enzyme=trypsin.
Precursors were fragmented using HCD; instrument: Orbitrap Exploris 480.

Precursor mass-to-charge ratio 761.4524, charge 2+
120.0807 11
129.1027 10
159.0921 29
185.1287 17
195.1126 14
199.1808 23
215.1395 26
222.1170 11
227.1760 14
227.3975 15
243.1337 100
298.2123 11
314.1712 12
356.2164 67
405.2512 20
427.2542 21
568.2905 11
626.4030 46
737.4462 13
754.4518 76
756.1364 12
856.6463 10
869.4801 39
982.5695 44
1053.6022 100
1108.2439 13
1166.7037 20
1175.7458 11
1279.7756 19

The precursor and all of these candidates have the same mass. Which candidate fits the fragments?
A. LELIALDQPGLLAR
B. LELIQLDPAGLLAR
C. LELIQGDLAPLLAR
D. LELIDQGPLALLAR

A fits best. Matched b and y ions by option: 9 for A, 5 for B, 5 for C and 5 for D.

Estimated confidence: very strong
What each peak is: 185.1287 IA internal, 199.1808 LI-CO internal, 215.1395 a2, 227.1760 LI internal, 243.1337 b2, 298.2123 LIA internal, 356.2164 b3, 427.2542 ELIA internal, 626.4030 y6, 754.4518 y7, 869.4801 y8, 982.5695 y9, 1053.6022 y10, 1166.7037 y11, 1279.7756 y12